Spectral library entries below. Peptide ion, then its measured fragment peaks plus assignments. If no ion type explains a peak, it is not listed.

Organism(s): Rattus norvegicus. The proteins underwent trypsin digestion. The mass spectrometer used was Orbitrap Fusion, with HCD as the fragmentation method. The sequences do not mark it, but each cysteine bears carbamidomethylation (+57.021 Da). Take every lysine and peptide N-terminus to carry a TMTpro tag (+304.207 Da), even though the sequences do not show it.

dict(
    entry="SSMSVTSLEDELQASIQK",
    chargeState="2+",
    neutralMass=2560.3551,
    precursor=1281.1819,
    mz=[201.123, 242.150, 245.077, 305.214, 358.161, 364.252, 374.120, 392.246, 451.283, 451.320, 461.268, 479.278, 561.368, 562.352, 579.379, 582.324, 592.308, 610.319, 669.356, 679.340, 692.463, 697.351, 768.425, 778.409, 779.495, 796.420, 850.532, 879.457, 897.467, 961.565, 966.489, 978.590, 984.499, 1079.572, 1091.674, 1097.583, 1220.716, 1226.626, 1227.629, 1272.681, 1335.745, 1336.748, 1341.653, 1342.657, 1470.695, 1471.698, 1583.781, 1584.781],
    RelativeIntensity=[34, 64, 75, 454, 51, 103, 42, 442, 79, 999, 95, 367, 107, 224, 832, 151, 67, 378, 95, 142, 294, 641, 159, 141, 454, 432, 332, 49, 280, 65, 133, 114, 164, 91, 85, 75, 60, 94, 100, 35, 36, 46, 110, 127, 86, 112, 46, 71],
    assignment=["internal-VT", "internal-LQ", "internal-ED", "cleaved tag", "internal-LED", "a1", "internal-EDE", "b1", "a2", "y1", "b2-18", "b2", "y2-18", "y2-17", "y2", "a3", "b3-18", "b3", "a4", "b4-18", "y3", "b4", "a5", "b5-18", "y4", "b5", "y5", "b6-18", "b6", "y6-17", "b7-18", "y6", "b7", "b8-18", "y7", "b8", "y8", "b9", "b9 13C", "parent-17^2", "y9", "y9 13C", "b10", "b10 13C", "b11", "b11 13C", "b12", "b12 13C"]
)
Assignment confidence: 0.99

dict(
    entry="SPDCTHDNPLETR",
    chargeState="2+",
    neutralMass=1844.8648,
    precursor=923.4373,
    mz=[158.092, 175.119, 211.144, 259.140, 276.166, 305.214, 325.187, 340.186, 364.251, 367.135, 373.117, 392.246, 405.209, 559.248, 597.335, 598.319, 604.325, 607.264, 615.345, 616.270, 664.795, 711.378, 712.362, 712.825, 721.339, 726.250, 727.819, 729.388, 764.355, 785.857, 827.386, 844.415, 865.403, 914.434, 914.929, 981.474, 1002.462, 1082.522, 1117.489, 1225.527, 1231.534, 1242.552, 1454.631],
    RelativeIntensity=[25, 166, 32, 29, 326, 84, 24, 46, 186, 25, 31, 490, 49, 65, 23, 60, 173, 31, 258, 136, 68, 24, 149, 25, 33, 77, 51, 999, 34, 26, 41, 95, 47, 33, 58, 82, 25, 41, 137, 30, 80, 301, 199],
    assignment=["y1-17", "y1", "internal-PL", "y2-17", "y2", "cleaved tag", "internal-NPL", "internal-PLE", "a1", "internal-HDN", "internal-PDC", "b1", "y3", "b7^2", "y5-18", "y5-17", "b3", "b8-18^2", "y5", "b8^2", "b9^2", "y6-18", "y6-17", "b10-17^2", "b10^2", "internal-PDCTHD", "y12^2", "y6", "b4", "b11^2", "y7-17", "y7", "b5", "parent-18^2", "parent-17^2", "y8", "b6", "y9", "b7", "y10-17", "b8", "y10", "y12"]
)
Assignment confidence: 0.99